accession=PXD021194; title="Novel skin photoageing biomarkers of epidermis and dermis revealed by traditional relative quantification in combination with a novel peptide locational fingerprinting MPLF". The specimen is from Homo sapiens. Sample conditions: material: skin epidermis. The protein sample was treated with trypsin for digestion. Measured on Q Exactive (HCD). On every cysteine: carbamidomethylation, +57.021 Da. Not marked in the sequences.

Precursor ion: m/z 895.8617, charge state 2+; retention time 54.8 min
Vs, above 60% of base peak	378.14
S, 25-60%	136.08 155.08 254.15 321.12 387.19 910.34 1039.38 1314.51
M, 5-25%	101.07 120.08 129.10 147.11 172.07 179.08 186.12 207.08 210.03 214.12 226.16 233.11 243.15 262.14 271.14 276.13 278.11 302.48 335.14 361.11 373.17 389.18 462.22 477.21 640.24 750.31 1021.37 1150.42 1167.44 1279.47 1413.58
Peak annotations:
| m/z | ion |
|---|---|
| 147.11 | y1 |
| 262.14 | y2 |
| 462.22 | y4 |
| 750.31 | y6 |
| 910.34 | y7 |
| 1039.38 | y8 |
| 1167.44 | y9 |
| 1314.51 | y10 |
| 1413.58 | y11 |
| 207.08 | b1 |
| 321.12 | b2 |
| 378.14 | b3 |
| 477.21 | b4 |
| 129.10 | y1-H2O |
| 373.17 | y3-H2O |
| 1021.37 | y8-H2O |
| 1150.42 | y9-NH3 |
| 361.11 | b3-NH3 |
| 179.08 | a1 |
| 172.07 | NG internal |
| 271.14 | NGV internal |
| 276.13 | FQ internal |
| 101.07 | imm Q |
| 120.08 | imm F |
| 136.08 | imm Y |
Peptide: [Carbamyl]-YNGVFQECCQAEDK
Confidence: probable, 90%
Lower-ranked matches: none close
Molecular formula: C73H107N21O28S2 | Theoretical neutral mass: 1789.7036 Da | Error: +2.9 ppm | Share of listed intensity explained: 70% | Bond coverage: 11 of 13 | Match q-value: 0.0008 | From protein: Albumin (ALB, P02769) | Position in protein: 184-197 | Taxon: Bos taurus | Neutral mass: 1789.709 Da | Order not shown by the fragments: C9-Q10, A11-E12